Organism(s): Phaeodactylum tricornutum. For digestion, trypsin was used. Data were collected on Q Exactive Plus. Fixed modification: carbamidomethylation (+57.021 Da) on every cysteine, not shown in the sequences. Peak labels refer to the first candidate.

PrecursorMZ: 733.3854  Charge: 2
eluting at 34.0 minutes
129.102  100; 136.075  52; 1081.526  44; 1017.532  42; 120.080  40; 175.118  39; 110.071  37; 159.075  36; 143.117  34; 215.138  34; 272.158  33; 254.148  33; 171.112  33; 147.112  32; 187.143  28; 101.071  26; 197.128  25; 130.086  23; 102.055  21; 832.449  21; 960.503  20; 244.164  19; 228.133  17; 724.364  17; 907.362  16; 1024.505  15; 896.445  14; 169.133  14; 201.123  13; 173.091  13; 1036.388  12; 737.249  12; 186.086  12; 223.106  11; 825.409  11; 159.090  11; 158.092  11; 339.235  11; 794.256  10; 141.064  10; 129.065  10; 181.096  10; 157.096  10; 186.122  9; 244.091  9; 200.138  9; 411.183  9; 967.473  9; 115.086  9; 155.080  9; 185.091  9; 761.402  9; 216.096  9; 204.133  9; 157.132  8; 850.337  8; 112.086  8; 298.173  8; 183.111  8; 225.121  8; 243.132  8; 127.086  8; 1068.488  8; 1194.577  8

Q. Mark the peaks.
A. y1+ +R at 175.118 | y6+ at 724.364 | y7+ +T at 825.409 | y8+ +A at 896.445 | y10+ +GA at 1024.505 | y11+ +G at 1081.526 | b2+ +VA at 171.112 | b3+ +T at 272.158 | y1-NH3+ at 158.092 | y8-CH4SO+ at 832.449 | y10-CH4SO+ at 960.503 | y11-CH4SO+ at 1017.532 | b3-H2O+ at 254.148 | a2+ at 143.117 | a3+ at 244.164 | internal GGA at 186.086 | internal LGG at 228.133 | imm R-NH3 at 112.086

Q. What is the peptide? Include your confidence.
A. VATLGGAATSIM[+15.9949]TTR
Chance of being right: 0.99

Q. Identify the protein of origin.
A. Plastid lipid-associated protein/fibrillin conserved domain-containing protein (PTTT1_LOCUS7408, A0A8J9RZW3), residues 191 to 205.